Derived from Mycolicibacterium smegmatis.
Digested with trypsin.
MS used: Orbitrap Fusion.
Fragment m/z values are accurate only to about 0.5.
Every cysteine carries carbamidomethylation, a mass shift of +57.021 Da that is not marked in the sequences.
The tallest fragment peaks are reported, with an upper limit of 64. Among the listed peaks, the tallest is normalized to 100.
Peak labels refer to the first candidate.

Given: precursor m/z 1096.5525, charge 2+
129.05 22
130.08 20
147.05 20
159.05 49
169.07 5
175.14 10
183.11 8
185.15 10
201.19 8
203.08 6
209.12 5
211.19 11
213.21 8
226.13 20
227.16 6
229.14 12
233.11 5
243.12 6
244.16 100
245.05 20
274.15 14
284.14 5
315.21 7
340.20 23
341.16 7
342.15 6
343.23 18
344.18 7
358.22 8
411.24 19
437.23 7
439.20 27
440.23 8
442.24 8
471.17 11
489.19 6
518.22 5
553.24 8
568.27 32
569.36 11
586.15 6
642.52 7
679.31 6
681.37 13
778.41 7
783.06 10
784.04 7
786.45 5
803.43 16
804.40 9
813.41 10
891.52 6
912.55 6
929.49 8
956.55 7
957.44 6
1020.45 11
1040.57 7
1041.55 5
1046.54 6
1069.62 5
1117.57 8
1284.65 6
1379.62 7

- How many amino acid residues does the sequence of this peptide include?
  Residues: 19.

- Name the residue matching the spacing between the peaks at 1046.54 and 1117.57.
  That is a gap of 71.03, so it matches alanine (A) (residue mass 71.04).

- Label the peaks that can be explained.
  {"y1": 147.05, "y2": 244.16, "y3": 343.23, "y4": 442.24, "y7": 813.41, "y11^2": 642.52, "b2": 211.19, "b3": 340.20, "b4": 439.20, "b5": 568.27, "b6": 681.37, "b9": 1046.54, "b10": 1117.57, "b12": 1379.62, "b14^2": 783.06, "y1-H2O": 129.05, "y2-H2O": 226.13, "b8-H2O": 891.52, "a2": 183.11, "a4": 411.24, "imm(W)": 159.05, "b4 M+1": 440.23, "b5 M+1": 569.36}

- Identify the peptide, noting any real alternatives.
  [Gln->pyro-Glu]-QVEVEIIDHAFDQGWVVPK [confident]